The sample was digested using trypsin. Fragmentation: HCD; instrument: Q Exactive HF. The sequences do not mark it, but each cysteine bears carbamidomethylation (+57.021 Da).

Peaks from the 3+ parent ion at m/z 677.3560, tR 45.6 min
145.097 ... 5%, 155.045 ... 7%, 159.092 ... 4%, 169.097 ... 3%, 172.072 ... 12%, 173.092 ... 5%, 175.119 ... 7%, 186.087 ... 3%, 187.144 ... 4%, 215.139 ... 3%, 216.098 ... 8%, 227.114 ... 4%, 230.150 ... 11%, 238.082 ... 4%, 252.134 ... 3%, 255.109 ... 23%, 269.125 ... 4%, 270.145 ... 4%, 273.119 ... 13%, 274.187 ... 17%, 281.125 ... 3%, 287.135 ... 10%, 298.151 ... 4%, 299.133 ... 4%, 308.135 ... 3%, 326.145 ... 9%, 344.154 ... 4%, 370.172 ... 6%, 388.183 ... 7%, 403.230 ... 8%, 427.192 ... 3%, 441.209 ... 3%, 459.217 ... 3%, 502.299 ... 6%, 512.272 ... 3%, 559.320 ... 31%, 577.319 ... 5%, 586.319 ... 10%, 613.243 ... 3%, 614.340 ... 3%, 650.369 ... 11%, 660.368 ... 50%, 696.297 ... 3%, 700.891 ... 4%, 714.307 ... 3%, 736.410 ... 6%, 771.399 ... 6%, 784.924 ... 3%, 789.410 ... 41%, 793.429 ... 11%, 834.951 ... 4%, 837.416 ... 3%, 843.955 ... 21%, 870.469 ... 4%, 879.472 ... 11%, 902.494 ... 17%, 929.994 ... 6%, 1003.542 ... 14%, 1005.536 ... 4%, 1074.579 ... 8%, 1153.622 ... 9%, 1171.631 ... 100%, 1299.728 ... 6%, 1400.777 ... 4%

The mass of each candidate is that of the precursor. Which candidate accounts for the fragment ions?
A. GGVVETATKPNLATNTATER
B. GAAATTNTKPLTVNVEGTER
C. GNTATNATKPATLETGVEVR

C

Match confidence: 0.99
Annotated peaks: 145.10 -> internal TA-CO, 155.05 -> b2-NH3, 169.10 -> internal PA, 172.07 -> b2, 173.09 -> internal TA, 175.12 -> y1, 186.09 -> internal NA, 187.14 -> internal TL-CO, 215.14 -> internal TL, 216.10 -> internal NT, 230.15 -> internal TK, 252.13 -> internal PAT-H2O, 255.11 -> b3-H2O, 269.13 -> internal NTA-H2O, 270.15 -> internal PAT, 273.12 -> b3, 274.19 -> y2, 287.14 -> internal NTA, 326.15 -> b4-H2O, 344.15 -> b4, 388.18 -> internal NTAT, 403.23 -> y3, 427.19 -> b5-H2O, 502.30 -> y4, 512.27 -> internal PATLE, 559.32 -> y5, 577.32 -> y11-H2O 2+, 586.32 -> y11 2+, 650.37 -> y12 2+, 660.37 -> y6, 700.89 -> y13 2+, 714.31 -> b8-NH3, 736.41 -> y14 2+, 771.40 -> y7-H2O, 784.92 -> y15-NH3 2+, 789.41 -> y7, 793.43 -> y15 2+, 834.95 -> y16-H2O 2+, 843.96 -> y16 2+, 870.47 -> y17-H2O 2+, 879.47 -> y17 2+, 902.49 -> y8, 929.99 -> y18 2+, 1003.54 -> y9, 1074.58 -> y10, 1153.62 -> y11-H2O, 1171.63 -> y11, 1299.73 -> y12, 1400.78 -> y13